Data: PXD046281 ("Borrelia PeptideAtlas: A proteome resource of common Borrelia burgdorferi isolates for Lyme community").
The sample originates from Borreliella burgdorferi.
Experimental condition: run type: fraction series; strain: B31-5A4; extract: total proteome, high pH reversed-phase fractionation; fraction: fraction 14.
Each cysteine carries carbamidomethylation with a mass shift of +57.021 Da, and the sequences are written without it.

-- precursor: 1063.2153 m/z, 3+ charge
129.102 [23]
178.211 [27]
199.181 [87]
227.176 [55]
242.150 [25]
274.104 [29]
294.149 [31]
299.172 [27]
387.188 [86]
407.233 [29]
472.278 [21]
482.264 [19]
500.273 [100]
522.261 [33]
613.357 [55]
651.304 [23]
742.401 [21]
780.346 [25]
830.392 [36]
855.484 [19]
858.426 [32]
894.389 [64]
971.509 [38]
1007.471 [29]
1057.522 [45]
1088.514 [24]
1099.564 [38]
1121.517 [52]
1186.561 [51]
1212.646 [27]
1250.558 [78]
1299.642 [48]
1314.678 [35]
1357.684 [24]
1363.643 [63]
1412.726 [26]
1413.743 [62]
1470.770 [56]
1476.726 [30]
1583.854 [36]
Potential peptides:
1. IISDAILESDKEVGIQIIENLNEEDLM[Oxidation]K, very strong, 99%
Theoretical neutral mass: 3186.6217 Da
Explained intensity: 86%
Cleavages seen: 19 of 27
Annotation: y1-H2O = 129.102, a2 = 199.181, b2 = 227.176, int. IQ = 242.150, int. SDA = 274.104, y2 = 294.149, int. GIQ = 299.172, int. ISDA = 387.188, y3 = 407.233, a5 = 472.278, b5-H2O = 482.264, b5 = 500.273, y4 = 522.261, b6 = 613.357, y5 = 651.304, y6 = 780.346, y7-CH4SO = 830.392, b8 = 855.484, y7 = 894.389, y8 = 1007.471, y9-CH4SO = 1057.522, y9 = 1121.517, y10-CH4SO = 1186.561, y10 = 1250.558, y11-CH4SO = 1299.642, b12 = 1314.678, y11 = 1363.643, y12-CH4SO = 1412.726, b13 = 1413.743, b14 = 1470.770, y12 = 1476.726, b15 = 1583.854